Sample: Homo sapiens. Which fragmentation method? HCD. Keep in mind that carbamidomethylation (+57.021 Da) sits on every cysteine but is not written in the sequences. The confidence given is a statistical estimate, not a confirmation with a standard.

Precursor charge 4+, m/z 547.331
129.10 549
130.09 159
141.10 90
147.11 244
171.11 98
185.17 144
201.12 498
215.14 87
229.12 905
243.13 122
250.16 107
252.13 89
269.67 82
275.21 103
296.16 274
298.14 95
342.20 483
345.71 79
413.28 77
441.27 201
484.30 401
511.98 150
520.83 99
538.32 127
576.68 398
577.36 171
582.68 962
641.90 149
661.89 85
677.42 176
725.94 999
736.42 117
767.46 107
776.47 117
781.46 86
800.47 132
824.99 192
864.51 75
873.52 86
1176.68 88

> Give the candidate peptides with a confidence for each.
VELVPPTPAEIPRAIQSLKK [0.99]

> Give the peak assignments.
mz,ion
147.11,y1
275.21,y2
520.83,y9^2
641.90,y11^2
677.42,y12^2
725.94,y13^2
484.30,y13^3
776.47,y14^2
824.99,y15^2
873.52,y16^2
582.68,y16^3
229.12,b2
342.20,b3
441.27,b4
538.32,b5
736.42,b7
129.10,y1-H2O
130.09,y1-NH3
767.46,y14-H2O^2
864.51,y16-H2O^2
201.12,a2
413.28,a4
215.14,int(EL-CO)
243.13,int(EL)
296.16,int(PPT)
298.14,int(PAE)

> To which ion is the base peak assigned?
What appears at m/z 725.94 is y13^2, namely the last 13 residues (PAEIPRAIQSLKK), charge 2+.

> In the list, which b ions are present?
b2, b3, b4, b5 and b7.

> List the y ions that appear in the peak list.
y1, y2, y9, y11, y12, y13, y14, y15 and y16.